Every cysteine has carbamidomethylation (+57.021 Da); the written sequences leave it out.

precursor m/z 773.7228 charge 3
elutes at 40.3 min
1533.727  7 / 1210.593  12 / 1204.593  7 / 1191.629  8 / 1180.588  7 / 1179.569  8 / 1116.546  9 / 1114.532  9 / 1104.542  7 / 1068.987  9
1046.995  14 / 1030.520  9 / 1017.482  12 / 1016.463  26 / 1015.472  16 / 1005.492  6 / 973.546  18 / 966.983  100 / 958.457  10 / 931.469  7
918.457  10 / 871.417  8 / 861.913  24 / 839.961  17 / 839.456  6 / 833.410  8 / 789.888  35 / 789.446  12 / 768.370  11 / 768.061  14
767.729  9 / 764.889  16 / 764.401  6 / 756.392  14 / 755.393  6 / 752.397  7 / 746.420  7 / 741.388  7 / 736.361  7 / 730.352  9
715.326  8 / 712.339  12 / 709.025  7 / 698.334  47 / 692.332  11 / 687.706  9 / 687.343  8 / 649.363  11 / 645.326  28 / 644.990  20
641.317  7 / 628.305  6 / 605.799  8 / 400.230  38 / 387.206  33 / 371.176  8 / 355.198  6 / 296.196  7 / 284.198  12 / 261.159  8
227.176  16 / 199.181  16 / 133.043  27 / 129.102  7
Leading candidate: LLCPLGSPAEAPFHVQSDPQR
Reliability: secure
Modifications: only the fixed ones
Monoisotopic mass: 2318.1478 Da
Precursor mass error: -0.5 ppm
Share of listed intensity explained: 58%
Bonds covered: 10 of 20
Order not shown by the fragments: P8-E10, P12-V15, Q16-D18, P19-R21
Ion assignments: 966.983 y18^2, 698.334 y19^3, 400.230 y3, 789.888 y14^2, 387.206 b3, 645.326 y18^3 M+1, 133.043 Imm-C(cam), 861.913 y16^2, 644.990 y18^3, 199.181 a2, 227.176 b2, 768.061 prec-H2O^3 M+1, 1046.995 y19^2, 712.339 y6-H2O, 1210.593 y10, 958.457 y18-NH3^2, 918.457 y17^2, 730.352 y6, 767.729 prec-H2O^3, 833.410 y15^2, 605.799 y10^2, 371.176 int LCP, 641.317 y11^2, 741.388 b7, 355.198 int PLGS

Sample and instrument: Sample details: run type: standard. Fragmentation technique: HCD. Origin: chemical peptide synthesis.